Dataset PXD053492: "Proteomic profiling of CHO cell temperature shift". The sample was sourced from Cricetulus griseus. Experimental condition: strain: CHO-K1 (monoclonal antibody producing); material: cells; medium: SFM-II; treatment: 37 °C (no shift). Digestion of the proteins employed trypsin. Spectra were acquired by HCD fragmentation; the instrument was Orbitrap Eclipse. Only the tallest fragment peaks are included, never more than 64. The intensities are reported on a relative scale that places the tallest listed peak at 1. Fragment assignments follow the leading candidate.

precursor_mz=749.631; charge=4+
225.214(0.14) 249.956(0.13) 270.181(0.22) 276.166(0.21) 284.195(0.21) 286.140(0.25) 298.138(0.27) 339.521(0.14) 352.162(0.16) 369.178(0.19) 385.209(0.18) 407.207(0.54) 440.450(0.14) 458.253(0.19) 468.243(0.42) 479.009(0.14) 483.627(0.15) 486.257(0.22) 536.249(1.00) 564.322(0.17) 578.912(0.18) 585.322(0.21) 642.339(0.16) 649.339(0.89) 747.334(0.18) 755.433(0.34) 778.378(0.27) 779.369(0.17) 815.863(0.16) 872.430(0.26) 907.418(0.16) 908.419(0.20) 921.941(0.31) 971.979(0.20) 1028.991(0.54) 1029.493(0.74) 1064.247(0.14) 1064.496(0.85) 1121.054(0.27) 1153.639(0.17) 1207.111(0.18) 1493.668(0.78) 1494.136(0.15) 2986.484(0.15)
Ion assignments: 276.166 y_2, 407.207 y_3, 536.249 y_4, 649.339 y_5, 778.378 y_6, 907.418 y_7, 1493.668 y_12, 747.334 y_12 2+, 815.863 y_13 2+, 921.941 y_15 2+, 1028.991 y_17 2+, 1064.496 y_18 2+, 1121.054 y_19 2+, 286.140 b_3, 486.257 b_5, 585.322 b_6, 642.339 b_7, 755.433 b_8, 1153.639 b_12, 369.178 b_4-H2O, 468.243 b_5-H2O, 270.181 int(VGL), 284.195 int(GLL), 385.209 int(ADVV), 1029.493 y_17 2+ iso1
Possible peptides:
#1 GLDTVVGLLADVVLHPC[+57.0215]LTDEEIEMTR (almost certain, 99%)
Mods: carbamidomethylation on C17
Chemical formula: C129H215N33O44S2
Cleavages seen: 16 of 26
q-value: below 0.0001
Order not fixed by the main ion series: G1-D3, T4-V5, D11-V12, V13-L14, P16-D20, T26-R27